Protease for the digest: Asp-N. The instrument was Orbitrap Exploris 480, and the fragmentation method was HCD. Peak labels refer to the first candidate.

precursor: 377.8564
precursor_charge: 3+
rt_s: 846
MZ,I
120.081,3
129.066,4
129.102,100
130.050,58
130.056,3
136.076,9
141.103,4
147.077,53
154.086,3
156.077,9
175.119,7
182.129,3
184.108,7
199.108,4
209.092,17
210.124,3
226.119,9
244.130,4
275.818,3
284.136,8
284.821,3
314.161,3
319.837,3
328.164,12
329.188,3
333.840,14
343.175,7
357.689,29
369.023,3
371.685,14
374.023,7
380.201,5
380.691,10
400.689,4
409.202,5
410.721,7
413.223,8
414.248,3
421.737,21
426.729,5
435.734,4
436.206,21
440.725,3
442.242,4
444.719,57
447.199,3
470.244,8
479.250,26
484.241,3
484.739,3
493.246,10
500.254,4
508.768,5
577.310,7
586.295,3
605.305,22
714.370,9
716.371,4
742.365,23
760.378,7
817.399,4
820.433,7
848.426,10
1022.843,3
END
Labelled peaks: {"129.066": "y1-H2O", "130.050": "y1-NH3", "136.076": "Imm-Y", "147.077": "y1", "226.119": "b2-H2O", "244.130": "b2", "284.136": "y2", "343.175": "y5-NH3++", "400.689": "y6-NH3++", "409.202": "y6++", "436.206": "y7-NH3++", "442.242": "int(ADRV)", "444.719": "y7++", "447.199": "y3", "484.241": "b8-H2O++", "484.739": "b8-NH3++", "493.246": "b8++", "500.254": "y8-NH3++", "508.768": "y8++", "586.295": "b5", "817.399": "y6", "820.433": "a7", "848.426": "b7"}
Rank 1: DKADRVYHQ 0.99
Modified residues: none; Theoretical neutral mass: 1130.5469 Da; Precursor mass error: +0.4 ppm; Explained intensity: 41%; Bond coverage: 7 of 8; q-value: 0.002; Specificity: one end was not made by the enzyme